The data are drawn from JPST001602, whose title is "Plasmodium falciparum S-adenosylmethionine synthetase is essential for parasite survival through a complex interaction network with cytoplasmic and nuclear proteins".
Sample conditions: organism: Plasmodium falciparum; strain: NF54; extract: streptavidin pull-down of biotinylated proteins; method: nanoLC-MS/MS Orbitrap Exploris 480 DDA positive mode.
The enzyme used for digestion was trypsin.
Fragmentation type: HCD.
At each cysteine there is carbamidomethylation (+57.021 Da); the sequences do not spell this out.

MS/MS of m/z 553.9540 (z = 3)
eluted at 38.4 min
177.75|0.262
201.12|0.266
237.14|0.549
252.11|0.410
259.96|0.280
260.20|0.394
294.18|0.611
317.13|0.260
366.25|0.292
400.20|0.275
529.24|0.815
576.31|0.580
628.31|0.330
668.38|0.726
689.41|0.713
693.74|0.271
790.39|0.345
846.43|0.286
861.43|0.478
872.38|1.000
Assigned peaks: {"260.20": "y2", "576.31": "y5", "689.41": "y6", "237.14": "b2", "400.20": "b3", "529.24": "b4", "628.31": "b5", "872.38": "b7", "317.13": "internal MNA"}
First choice: VHYEVEDVIMNALK - near certain
PTMs: none | Precursor mass error: +3.8 ppm | Bonds covered: 8 of 13 | Neutral mass: 1658.840 Da | Order not shown by the fragments: V1-H2, E6-D7, M10-A12, L13-K14